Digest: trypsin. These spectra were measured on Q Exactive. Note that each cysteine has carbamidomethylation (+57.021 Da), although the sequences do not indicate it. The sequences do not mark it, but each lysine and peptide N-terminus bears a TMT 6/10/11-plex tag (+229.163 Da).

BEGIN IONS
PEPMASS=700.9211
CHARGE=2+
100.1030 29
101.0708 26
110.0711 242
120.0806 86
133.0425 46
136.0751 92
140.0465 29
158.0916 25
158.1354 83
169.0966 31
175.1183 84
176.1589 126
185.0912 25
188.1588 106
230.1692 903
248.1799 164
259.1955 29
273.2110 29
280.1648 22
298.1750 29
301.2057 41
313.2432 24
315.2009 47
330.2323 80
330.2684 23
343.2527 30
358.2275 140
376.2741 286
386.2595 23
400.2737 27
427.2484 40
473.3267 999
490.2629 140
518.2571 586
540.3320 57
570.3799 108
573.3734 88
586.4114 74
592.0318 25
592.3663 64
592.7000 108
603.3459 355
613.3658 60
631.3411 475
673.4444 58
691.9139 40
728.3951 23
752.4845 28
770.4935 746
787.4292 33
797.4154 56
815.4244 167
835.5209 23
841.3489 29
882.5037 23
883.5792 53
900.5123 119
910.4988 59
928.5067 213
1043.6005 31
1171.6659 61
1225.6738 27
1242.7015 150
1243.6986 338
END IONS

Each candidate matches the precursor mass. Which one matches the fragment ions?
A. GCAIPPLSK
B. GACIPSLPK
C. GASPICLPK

B, GACIPSLPK.

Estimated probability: 0.99
Assigned peaks: imm(C(cam)) (133.04); internal PS (185.09); whole tag (230.17); a1 (259.20); internal IPS-H2O (280.16); internal IPS (298.18); a2 (330.23); b2 (358.23); y1 (376.27); y2 (473.33); a3 (490.26); b3 (518.26); y3 (586.41); a4 (603.35); b4 (631.34); y4 (673.44); parent-H2O++ (691.91); b5 (728.40); y5-H2O (752.48); y5 (770.49); a6 (787.43); b6-H2O (797.42); b6 (815.42); y6 (883.58); a7 (900.51); b7-H2O (910.50); b7 (928.51); y7 (1043.60)